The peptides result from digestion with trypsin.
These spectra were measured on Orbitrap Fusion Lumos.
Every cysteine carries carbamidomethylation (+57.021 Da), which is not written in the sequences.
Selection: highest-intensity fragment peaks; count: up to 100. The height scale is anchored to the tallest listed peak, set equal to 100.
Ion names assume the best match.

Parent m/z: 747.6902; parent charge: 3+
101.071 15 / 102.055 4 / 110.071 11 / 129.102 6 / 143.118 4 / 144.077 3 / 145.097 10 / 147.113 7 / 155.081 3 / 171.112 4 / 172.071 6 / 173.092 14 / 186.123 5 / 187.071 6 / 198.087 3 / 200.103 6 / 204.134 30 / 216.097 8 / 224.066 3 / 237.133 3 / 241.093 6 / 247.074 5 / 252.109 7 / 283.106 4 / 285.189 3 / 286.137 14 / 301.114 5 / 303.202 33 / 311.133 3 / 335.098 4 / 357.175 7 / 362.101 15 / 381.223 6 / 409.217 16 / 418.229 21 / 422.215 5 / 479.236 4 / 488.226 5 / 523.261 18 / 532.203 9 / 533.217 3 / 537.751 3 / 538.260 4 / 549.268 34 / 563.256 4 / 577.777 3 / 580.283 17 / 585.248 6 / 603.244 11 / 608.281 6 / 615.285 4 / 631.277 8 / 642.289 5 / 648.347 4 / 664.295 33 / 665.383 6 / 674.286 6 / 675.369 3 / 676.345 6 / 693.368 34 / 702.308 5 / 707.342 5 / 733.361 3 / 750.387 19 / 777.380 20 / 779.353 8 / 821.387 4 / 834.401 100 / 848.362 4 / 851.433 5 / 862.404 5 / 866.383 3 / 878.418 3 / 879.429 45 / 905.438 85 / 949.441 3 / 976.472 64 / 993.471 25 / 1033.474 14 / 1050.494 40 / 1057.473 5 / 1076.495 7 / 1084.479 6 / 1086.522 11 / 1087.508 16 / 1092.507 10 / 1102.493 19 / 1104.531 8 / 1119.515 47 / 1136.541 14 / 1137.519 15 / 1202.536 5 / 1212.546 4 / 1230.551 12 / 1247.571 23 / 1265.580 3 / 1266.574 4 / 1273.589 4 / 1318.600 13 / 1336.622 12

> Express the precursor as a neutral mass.
It is 2240.049 Da, since (m/z − 1.00728) × 3 gives that value.

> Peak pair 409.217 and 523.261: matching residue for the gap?
Here the gap is 114.044, a match for asparagine (N) with its residue mass of 114.043.

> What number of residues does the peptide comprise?
23 residues long.

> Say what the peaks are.
ion	m/z
y_1	147.113
y_2	204.134
y_3	303.202
y_4	418.229
y_5	549.268
y_6	664.295
y_7	777.380
y_8	834.401
y_9	905.438
y_10	976.472
y_11	1104.531
b_2	173.092
b_4	409.217
b_5	523.261
b_6	580.283
b_7	693.368
b_8	750.387
b_9	879.429
b_10	993.471
b_11	1050.494
b_12	1137.519
b_13	1265.580
b_14	1336.622
y_1-18	129.102
y_2-18	186.123
y_3-18	285.189
y_11-18	1086.522
y_11-17	1087.508
b_2-18	155.081
b_6-17	563.256
b_7-17	676.345
b_8-17	733.361
b_9-17	862.404
b_11-17	1033.474
b_12-18	1119.515
b_13-18	1247.571
b_14-18	1318.600
a_2	145.097
a_4	381.223
a_9	851.433
int(AV-28)	143.118
int(NG-28)	144.077
int(AV)	171.112
int(NG)	172.071
int(GE)	187.071
int(SQ-18)	198.087
int(QA)	200.103
int(SQ)	216.097
int(VH)	237.133
int(DM)	247.074
int(HN)	252.109
int(GEN-18)	283.106
int(GLD)	286.137
int(GEN)	301.114
int(GLGE)	357.175
int(DMD)	362.101
int(AVHN)	422.215
immonium Q	101.071
immonium E	102.055
immonium H	110.071
b_13 isotope	1266.574

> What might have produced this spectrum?
TAVHNGLGENGSQAAGLDMDVGK
Certainty: very high, 99%
Runners-up: none found

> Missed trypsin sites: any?
Missed sites: 0.

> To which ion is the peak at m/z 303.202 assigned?
Ion y_3 is the peak at m/z 303.202: the last 3 residues (VGK), charge 1+.